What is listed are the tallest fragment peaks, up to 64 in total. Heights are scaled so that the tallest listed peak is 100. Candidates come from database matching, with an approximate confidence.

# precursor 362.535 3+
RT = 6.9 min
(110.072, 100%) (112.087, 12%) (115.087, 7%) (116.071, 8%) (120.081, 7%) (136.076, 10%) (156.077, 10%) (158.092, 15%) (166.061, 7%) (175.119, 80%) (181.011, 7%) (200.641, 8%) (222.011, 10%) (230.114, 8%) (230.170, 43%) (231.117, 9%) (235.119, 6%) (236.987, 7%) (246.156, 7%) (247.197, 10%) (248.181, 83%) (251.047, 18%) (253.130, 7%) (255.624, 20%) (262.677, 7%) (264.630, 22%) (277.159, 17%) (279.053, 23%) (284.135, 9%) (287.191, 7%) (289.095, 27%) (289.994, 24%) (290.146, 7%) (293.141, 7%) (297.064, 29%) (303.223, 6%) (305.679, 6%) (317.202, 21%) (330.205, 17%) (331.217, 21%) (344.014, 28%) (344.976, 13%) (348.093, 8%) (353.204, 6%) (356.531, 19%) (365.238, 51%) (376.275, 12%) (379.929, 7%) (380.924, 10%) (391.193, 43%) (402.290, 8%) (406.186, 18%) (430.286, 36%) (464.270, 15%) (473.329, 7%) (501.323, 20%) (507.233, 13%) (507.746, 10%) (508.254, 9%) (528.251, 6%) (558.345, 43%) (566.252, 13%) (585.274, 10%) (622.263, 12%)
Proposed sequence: (tmt)-SLAGHTDR
Assignment confidence: 0.99
Molecular formula: C42[13C]4H77N14[15N]O15 | Calculated monoisotopic mass: 1084.5828 Da | Share of listed intensity explained: 45% | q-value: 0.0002 | Order not shown by the fragments: none
Peak identities: 110.072 [Imm-H], 175.119 [y1], 558.345 [b4], 230.170 [whole tag], 391.193 [y3], 430.286 [b2], 264.630 [y4++], 317.202 [b1], 255.624 [y4-H2O++], 501.323 [b3], 356.531 [prec-H2O+++], 158.092 [y1-NH3], 112.087 [Imm-R-NH3], 585.274 [y5], 284.135 [y5-H2O++], 402.290 [a2], 473.329 [a3], 293.141 [y5++], 290.146 [y2], 528.251 [y4]

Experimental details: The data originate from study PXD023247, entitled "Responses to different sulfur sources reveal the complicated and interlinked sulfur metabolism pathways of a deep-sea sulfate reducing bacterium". Derived from Oceanidesulfovibrio marinus. Recorded for this sample: run type: fraction series; strain: CS1; material: cells. Protease: trypsin. Measured on Q Exactive Plus (HCD).